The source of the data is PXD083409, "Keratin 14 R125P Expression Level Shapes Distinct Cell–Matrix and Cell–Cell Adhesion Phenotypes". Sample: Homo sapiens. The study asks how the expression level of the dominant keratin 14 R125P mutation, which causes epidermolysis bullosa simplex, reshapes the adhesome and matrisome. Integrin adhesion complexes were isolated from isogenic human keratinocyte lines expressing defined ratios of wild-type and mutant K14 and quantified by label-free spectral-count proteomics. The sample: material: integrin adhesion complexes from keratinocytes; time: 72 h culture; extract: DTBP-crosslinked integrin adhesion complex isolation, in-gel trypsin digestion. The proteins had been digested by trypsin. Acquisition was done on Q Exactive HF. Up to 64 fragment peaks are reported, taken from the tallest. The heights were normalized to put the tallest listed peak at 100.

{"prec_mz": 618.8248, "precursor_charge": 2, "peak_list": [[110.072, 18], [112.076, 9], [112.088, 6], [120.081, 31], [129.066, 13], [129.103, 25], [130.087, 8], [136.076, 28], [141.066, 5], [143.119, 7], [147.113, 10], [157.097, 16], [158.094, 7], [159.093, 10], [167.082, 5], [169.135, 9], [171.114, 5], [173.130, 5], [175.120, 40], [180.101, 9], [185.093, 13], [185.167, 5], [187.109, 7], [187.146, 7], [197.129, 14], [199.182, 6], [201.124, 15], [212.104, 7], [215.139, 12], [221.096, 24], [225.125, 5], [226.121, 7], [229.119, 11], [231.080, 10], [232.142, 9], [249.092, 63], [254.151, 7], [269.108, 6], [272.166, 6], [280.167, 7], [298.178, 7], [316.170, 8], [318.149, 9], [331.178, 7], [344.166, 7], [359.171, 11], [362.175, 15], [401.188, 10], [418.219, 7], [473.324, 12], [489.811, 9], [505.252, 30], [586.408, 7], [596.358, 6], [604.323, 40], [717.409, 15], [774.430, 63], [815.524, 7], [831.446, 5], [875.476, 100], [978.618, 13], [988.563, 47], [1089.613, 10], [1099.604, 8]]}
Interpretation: M[Oxidation]TLTGIVSWGR
P(correct): 99%
Alternatives: none
Modifications: oxidation on M1
Elemental formula: C54H89N15O16S
Mass error: +1.5 ppm
Explained intensity: 60%
Bonds covered: 10 of 10
Taxon: Homo sapiens
Neutral mass: 1235.635 Da
Order not shown by the fragments: none
Marked peaks:
ion	m/z
imm R-17	112.09
int. GI-28	143.12
y1-17	158.09
imm W	159.09
int. GI	171.11
y1	175.12
b2-64	185.09
int. VS	187.11
int. TL-28	187.15
int. TL-18	197.13
int. TL	215.14
a2	221.10
b2-18	231.08
y2	232.14
b2	249.09
b3-64	298.18
b3-18	344.17
b3	362.18
y3	418.22
y4	505.25
y5	604.32
y6	717.41
y7	774.43
y8	875.48
y9	988.56
y10	1089.61